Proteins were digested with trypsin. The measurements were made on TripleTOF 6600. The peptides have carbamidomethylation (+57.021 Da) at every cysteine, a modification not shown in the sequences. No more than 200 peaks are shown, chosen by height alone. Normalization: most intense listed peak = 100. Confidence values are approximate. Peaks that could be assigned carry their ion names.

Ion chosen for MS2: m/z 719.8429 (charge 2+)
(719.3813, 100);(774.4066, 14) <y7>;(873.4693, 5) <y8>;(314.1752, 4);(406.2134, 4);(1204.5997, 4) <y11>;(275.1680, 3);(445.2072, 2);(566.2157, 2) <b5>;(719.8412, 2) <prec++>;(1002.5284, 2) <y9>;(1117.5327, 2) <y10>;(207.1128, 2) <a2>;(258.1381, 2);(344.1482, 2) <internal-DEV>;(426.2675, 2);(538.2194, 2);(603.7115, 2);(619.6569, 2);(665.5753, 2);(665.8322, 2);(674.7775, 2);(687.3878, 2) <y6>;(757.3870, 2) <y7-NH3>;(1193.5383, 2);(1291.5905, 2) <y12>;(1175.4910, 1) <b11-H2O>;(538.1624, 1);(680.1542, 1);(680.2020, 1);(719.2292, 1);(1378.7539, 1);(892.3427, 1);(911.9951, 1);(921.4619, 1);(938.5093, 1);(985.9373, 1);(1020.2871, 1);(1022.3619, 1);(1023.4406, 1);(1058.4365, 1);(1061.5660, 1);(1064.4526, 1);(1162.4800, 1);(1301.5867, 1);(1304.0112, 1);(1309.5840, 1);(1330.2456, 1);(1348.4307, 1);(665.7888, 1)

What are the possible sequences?
1. FSSDEVSAQNQVK (confidence 0.99)

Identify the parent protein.
Malignant T-cell-amplified sequence 1 like (CEY00_Acc11092, A0A2R6R2Y6), residues 1 to 13 (other genes whose proteins hold it: 1).

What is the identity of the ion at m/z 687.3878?
Identity of m/z 687.3878: y6 - the last 6 residues (AQNQVK), charge 1+.